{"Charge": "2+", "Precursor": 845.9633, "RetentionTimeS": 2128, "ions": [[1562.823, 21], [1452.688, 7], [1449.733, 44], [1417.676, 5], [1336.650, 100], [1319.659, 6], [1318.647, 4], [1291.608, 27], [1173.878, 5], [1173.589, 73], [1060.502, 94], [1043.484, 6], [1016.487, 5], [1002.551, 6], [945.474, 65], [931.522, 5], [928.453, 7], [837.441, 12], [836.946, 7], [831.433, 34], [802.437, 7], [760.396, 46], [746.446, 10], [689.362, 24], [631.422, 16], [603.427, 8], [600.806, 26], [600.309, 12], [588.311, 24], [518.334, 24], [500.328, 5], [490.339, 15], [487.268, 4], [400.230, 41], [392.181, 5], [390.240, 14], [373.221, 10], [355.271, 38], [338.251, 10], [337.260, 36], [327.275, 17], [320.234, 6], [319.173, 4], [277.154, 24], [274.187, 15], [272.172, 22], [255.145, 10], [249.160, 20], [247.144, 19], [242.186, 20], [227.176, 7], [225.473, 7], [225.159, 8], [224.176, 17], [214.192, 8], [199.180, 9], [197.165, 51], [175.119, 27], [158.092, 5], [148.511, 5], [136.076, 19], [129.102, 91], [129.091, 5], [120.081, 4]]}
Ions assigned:
mz,ion
1336.650,y12
1060.502,y10
1173.589,y11
945.474,y9
760.396,y7
1449.733,y13
355.271,b3
337.260,b3-H2O
831.433,y8
175.119,y1
689.362,y6
518.334,b4
277.154,int(IY)
588.311,y5
272.172,y2
1562.823,y14
242.186,b2
249.160,int(IY-CO)
136.076,immonium Y
224.176,b2-H2O
327.275,a3
631.422,b5
490.339,a4
390.240,int(LIY)
837.441,p-NH3²⁺
746.446,b6
255.145,y2-NH3
373.221,y3
199.180,int(LI-CO)
225.159,b2-NH3
214.192,a2
603.427,a5
928.453,y9-NH3
227.176,int(LI)
1043.484,y10-NH3
1319.659,y12-H2O+i
158.092,y1-NH3
931.522,b8
392.181,int(YLD)
500.328,b4-H2O
1318.647,y12-H2O
Assignment: KLIYLDNAATSQTPR - 99%
Elemental formula: C74H123N21O24
Precursor error: +4.2 ppm
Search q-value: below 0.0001
Order not fixed by the main ion series: S11-Q12

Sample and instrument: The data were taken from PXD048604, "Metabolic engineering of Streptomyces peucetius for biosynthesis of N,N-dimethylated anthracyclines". Species of origin: Streptomyces peucetius subsp. caesius. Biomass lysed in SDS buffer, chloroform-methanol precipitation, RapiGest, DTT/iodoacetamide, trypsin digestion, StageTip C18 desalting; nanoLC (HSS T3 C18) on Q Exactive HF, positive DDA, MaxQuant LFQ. Digestion of the proteins employed trypsin. Measured on Q Exactive HF (HCD).